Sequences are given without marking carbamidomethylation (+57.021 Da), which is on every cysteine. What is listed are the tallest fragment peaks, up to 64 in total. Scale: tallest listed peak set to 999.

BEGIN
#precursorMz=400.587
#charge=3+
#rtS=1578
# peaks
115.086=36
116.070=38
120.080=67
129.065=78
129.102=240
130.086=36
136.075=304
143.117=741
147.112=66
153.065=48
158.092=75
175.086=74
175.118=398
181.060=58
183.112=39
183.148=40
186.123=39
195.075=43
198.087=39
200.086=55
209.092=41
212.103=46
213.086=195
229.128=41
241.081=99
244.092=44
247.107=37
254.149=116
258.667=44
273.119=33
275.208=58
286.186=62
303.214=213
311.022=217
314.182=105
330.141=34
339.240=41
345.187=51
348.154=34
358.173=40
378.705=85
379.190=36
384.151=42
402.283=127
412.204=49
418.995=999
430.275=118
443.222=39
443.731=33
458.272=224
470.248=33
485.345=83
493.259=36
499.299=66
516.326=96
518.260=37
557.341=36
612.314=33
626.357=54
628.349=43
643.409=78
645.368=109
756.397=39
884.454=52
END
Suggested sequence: RTSLVSAPLKK
Assignment confidence: 0.90
PTMs: none
Chemical formula: C53H98N16O15
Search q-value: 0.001
Measured neutral mass: 1198.739 Da
Stretches of unproven order: R1-S3, S6-A7, P8-L9
Explained peaks:
129.102 y1-H2O+
130.086 y1-NH3+
147.112 y1+
275.208 y2+
345.187 b3+
430.275 a4+
458.272 b4+
485.345 y4+
557.341 b5+
626.357 b6-H2O+
643.409 y6+

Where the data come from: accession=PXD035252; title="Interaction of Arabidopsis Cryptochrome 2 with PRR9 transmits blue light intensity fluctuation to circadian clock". Organism of origin: Arabidopsis thaliana. Proteins were subjected to digestion with trypsin. Acquired on Orbitrap Fusion Lumos with HCD.